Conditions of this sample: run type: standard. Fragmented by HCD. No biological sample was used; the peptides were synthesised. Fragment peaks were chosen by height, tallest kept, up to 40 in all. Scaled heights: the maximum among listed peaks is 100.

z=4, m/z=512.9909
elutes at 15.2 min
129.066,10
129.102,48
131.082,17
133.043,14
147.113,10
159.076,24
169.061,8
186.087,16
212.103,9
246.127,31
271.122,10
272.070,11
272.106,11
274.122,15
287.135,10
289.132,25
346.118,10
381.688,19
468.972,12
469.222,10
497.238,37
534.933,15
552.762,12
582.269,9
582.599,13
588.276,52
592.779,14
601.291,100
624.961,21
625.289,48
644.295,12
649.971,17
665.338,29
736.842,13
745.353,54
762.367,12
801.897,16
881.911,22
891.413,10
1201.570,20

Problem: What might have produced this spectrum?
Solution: TGQC(+57.02)IC(+57.02)KPNVEGRQC(+57.02)NK
Estimated probability: 0.99

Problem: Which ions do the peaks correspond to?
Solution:
  601.291 y10++
  745.353 y12++
  588.276 y14+++
  129.102 y1-H2O+
  497.238 y12+++
  246.127 internal C(+57.02)I-CO
  665.338 y11++
  289.132 internal C(+57.02)K
  159.076 b2+
  881.911 y14++
  1201.570 y10+
  381.688 y6++
  649.971 y16+++
  131.082 y2++
  186.087 internal GQ
  801.897 y13++
  534.933 y13+++
  274.122 internal C(+57.02)I
  592.779 y10-NH3++
  133.043 immonium C(cam)
  736.842 y12-NH3++
  762.367 y6+
  644.295 b11++
  552.762 y9++
  891.413 y7+
  287.135 b3+
  147.113 y1+
  346.118 internal GQC(+57.02)
  212.103 internal PN